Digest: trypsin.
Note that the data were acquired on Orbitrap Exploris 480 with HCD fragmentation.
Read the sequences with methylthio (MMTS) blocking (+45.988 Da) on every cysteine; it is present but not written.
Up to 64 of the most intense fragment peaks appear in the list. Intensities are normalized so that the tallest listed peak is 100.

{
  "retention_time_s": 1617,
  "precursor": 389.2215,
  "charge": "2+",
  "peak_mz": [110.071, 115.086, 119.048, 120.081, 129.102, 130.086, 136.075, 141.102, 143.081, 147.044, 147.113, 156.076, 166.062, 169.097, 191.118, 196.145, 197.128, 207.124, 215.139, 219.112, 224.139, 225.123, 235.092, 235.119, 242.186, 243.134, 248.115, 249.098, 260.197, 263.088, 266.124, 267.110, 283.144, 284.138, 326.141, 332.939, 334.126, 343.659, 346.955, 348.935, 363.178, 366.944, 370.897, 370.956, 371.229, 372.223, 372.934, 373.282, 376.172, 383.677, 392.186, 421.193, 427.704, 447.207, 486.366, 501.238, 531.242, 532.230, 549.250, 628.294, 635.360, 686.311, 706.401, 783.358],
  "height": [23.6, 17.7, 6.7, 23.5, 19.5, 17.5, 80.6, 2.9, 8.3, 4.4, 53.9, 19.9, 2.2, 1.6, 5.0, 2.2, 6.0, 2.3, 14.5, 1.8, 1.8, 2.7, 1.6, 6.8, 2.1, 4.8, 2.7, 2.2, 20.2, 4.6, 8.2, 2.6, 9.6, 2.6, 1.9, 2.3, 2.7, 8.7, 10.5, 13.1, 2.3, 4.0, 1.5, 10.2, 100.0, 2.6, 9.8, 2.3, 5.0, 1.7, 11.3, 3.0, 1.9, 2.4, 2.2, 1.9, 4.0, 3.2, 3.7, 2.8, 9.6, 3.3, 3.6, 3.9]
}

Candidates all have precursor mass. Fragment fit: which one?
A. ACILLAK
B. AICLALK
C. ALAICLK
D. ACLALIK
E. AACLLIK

Option E.

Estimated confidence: very strong
Explained peaks: 115.086 a2 | 129.102 y1-H2O | 130.086 y1-NH3 | 143.081 b2 | 147.113 y1 | 242.186 y2-H2O | 260.197 y2 | 334.126 internal ACL | 373.282 y3 | 376.172 internal CLL | 447.207 internal ACLL | 486.366 y4 | 635.360 y5 | 706.401 y6